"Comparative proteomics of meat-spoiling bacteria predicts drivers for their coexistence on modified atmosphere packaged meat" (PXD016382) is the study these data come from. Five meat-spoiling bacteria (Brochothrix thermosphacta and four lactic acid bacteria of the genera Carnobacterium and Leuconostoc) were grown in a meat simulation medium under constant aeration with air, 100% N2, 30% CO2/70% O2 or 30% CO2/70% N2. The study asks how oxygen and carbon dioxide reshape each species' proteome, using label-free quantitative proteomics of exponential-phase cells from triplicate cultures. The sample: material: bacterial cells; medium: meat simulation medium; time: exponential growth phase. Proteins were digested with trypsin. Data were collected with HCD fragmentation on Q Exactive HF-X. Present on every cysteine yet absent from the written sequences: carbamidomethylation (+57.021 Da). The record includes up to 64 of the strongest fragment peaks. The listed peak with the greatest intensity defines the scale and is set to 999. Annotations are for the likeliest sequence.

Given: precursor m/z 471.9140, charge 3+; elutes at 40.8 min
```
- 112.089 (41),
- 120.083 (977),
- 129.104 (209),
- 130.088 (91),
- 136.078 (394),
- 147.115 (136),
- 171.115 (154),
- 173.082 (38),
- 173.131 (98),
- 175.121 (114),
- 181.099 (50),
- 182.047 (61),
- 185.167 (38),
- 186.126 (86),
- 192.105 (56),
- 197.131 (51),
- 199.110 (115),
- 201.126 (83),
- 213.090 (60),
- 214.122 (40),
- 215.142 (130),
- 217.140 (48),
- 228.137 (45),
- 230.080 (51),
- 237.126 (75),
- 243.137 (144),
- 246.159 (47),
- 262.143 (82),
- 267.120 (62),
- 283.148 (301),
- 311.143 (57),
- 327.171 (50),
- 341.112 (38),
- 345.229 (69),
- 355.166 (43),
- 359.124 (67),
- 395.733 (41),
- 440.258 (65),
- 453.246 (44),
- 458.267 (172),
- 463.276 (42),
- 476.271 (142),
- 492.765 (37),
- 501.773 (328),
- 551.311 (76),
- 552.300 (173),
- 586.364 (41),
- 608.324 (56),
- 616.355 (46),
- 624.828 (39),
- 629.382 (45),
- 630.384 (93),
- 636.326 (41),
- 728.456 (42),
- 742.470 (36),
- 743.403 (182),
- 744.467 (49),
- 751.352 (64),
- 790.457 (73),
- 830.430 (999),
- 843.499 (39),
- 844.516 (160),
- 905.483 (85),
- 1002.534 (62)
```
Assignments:
- y(1), 147.12
- y(2), 262.14
- y(4), 458.27
- y(5), 586.36
- y(7), 790.46
- y(7) 2+, 395.73
- y(8), 905.48
- y(8) 2+, 453.25
- y(9), 1002.53
- y(9) 2+, 501.77
- y(10) 2+, 552.30
- b(2), 311.14
- y(1)-H2O, 129.10
- y(1)-NH3, 130.09
- y(4)-H2O, 440.26
- y(9)-H2O 2+, 492.77
- y(11)-H2O 2+, 624.83
- a(2), 283.15
- internal TP-CO, 171.12
- internal TP-H2O, 181.10
- internal PV, 197.13
- internal TP, 199.11
- internal PD, 213.09
- imm. F, 120.08
- imm. Y, 136.08
Best match: FYTPDGFKPVDK [confident]
Chemical formula: C68H96N14O19; Calculated mass: 1412.6976 Da; Precursor error: +15.9 ppm; Cleavages seen: 8 of 11; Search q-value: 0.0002; Measured neutral mass: 1412.720 Da